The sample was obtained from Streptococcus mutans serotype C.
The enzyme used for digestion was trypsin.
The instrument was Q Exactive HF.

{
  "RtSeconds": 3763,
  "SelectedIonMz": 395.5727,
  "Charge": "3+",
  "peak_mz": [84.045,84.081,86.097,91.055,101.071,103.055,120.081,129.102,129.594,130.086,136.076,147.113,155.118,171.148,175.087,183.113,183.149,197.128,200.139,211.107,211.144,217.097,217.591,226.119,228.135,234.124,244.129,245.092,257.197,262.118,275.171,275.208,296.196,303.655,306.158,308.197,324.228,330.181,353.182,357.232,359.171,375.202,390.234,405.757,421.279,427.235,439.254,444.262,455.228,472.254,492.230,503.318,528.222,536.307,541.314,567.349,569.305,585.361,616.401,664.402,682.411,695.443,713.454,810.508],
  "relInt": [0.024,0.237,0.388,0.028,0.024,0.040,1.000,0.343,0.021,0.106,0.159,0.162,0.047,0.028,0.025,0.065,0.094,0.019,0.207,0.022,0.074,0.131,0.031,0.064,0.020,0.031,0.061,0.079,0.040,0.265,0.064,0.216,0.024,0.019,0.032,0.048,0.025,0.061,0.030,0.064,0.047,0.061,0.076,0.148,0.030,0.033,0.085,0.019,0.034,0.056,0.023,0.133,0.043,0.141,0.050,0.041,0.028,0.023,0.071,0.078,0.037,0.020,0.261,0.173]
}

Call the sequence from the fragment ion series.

A precursor at m/z 395.5727 with charge 3+ means a neutral mass of 1183.696 Da.

y series, reading in from the C-terminus, initial value water plus a proton (19.018):
y1 147.113: +128.095 = K
y2 275.208: +128.095 = K
y3 390.234: +115.026 = D
y4 503.318: +113.084 = L/I
y5 616.401: +113.083 = L/I
y6 713.454: +97.053 = P
y7 810.508: +97.054 = P
Last y ion to whole peptide (MH+): 374.20 = unidentified residues

Reading the b ions from the N-terminus, with a proton (1.007) as the start:
b2 262.118: +261.111 = tentatively F + N, order unknown
b3 375.202: +113.084 = L/I
b4 472.254: +97.052 = P
b5 569.305: +97.051 = P

Sequence with mass gaps: {261.111}LPPLLDKK. Read L as L or I.

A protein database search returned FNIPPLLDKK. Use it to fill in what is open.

261.111 Da is FN, whose residues add up to 261.111.
Peptide mass: 1183.696 Da (calculated).

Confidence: 0.99
Assigned peaks:
immonium F 120.081
immonium L/I 86.097
y1-H2O 129.102
b2 262.118
y6 713.454
immonium K-NH3 84.081
y2 275.208
int(NI-CO) 200.139
y7 810.508
y1 147.113
y7^2+ 405.757
int(PPLLD) 536.307
y4 503.318
y1-NH3 130.086
int(IP-CO) 183.149
int(PLLD) 439.254
b2-NH3 245.092
int(PPLLDK) 664.402
y3 390.234
int(IP) 211.144
y5 616.401
y6^2+ 357.232
b3 375.202
int(DK) 244.129
b4 472.254
a5 541.314
int(IPP) 308.197
int(PLLDK) 567.349
y2-H2O 257.197
b4-NH3 455.228
a2 234.124
int(IPPL) 421.279
b5 569.305
int(PLL) 324.228
y2-NH3^2+ 129.594
int(NI) 228.135
y6-H2O 695.443
a4 444.262